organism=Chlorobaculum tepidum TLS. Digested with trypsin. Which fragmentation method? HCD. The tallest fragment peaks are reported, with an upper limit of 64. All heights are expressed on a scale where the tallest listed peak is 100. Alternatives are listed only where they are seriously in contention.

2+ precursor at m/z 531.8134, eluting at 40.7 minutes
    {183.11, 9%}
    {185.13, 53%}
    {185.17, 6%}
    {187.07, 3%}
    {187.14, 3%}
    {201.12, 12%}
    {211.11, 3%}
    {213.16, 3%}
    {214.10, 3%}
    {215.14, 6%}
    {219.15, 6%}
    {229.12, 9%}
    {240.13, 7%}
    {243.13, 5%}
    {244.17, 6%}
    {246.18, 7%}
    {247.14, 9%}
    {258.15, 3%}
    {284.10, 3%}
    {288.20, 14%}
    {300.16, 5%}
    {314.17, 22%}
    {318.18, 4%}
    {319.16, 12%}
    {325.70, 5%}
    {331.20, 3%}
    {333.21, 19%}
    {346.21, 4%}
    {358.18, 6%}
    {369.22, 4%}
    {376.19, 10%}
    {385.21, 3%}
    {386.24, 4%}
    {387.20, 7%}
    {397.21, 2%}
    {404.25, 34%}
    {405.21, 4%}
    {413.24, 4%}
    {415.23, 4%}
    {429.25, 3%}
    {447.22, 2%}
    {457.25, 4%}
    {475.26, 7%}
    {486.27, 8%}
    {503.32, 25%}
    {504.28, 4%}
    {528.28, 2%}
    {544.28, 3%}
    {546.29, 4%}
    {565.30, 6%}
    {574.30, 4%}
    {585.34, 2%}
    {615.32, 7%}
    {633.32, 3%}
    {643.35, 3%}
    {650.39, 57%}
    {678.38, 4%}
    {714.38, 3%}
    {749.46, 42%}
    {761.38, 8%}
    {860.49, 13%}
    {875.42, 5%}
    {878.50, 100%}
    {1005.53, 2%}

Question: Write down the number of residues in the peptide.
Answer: Residue count: 10.

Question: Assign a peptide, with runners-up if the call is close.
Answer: AIEVFVASVK
ID confidence: very strong

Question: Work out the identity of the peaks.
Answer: y8 878.50; y6 650.39; b2 185.13; y7 749.46; y4 404.25; y5 503.32; b3 314.17; y3 333.21; y8-H2O 860.49; internal EV-CO 201.12; internal EVF 376.19; internal VF 247.14; internal EV 229.12; internal VAS-H2O 240.13; internal EVFV 475.26; y2 246.18; internal EVF-H2O 358.18; internal VF-CO 219.15; internal IE-CO 215.14; internal IE 243.13; y6++ 325.70; internal FVAS 405.21; b4 413.24; internal VFV 346.21; internal FVA 318.18; y4-H2O 386.24; internal VAS 258.15; internal EV-H2O 211.11

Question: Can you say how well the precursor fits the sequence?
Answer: m/z calculated: 531.8133. Resulting error: +0.1 ppm.

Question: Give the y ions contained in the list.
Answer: y2, y3, y4, y5, y6, y7 and y8.

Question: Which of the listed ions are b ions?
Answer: b2, b3 and b4.

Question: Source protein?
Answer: Alanine--tRNA ligase (alaS, Q8KG04), residues 872 to 881.